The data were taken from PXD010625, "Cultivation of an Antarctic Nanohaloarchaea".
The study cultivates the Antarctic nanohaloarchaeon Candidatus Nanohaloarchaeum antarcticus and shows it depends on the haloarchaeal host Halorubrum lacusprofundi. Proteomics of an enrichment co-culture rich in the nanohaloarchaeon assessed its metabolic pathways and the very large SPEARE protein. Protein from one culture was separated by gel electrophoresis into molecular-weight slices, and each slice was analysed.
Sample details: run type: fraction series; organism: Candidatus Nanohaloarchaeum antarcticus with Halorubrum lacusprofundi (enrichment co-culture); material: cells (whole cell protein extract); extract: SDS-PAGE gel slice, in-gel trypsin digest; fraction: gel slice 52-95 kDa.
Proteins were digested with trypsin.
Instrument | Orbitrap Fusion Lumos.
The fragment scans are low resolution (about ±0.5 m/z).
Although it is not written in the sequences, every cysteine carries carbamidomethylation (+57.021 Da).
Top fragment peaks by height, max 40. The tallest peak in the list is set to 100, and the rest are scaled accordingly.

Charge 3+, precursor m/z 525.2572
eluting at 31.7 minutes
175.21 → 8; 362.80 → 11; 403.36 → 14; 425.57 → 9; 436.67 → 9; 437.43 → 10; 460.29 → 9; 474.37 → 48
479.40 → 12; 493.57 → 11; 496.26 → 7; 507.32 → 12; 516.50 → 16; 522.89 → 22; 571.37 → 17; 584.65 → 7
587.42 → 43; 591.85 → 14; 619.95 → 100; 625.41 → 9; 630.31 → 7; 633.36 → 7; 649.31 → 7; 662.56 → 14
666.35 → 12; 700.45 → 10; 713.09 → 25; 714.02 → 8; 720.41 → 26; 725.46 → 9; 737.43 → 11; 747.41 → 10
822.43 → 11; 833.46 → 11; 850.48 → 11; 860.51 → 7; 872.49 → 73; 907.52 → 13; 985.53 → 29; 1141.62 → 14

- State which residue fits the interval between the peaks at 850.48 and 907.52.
  The residue matching the gap of 57.04 is glycine (G), residue mass 57.02.

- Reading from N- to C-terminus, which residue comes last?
  Arginine [R].

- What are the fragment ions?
    175.21 y1 +R
  403.36 y3 +LD
  460.29 y4 +G
  630.31 y6 +GL
  850.48 y8 +GY
  425.57 y8^2+
  907.52 y9 +G
  522.89 y10^2+ +H
  1141.62 y11 +P
  571.37 y11^2+
  619.95 y12^2+ +P
  362.80 b7^2+
  700.45 b14^2+
  833.46 y8-NH3
  649.31 b6-H2O

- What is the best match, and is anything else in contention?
  FGMPPHGGYGLGLDR (99%)

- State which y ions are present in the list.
  y1, y3, y4, y6, y8, y9, y10, y11 and y12.

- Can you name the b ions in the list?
  b7 and b14.

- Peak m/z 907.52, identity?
  The peak at m/z 907.52 comes from y9, that is, the last 9 residues (GGYGLGLDR), charge 1+.

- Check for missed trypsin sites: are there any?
  Missed cleavages: none.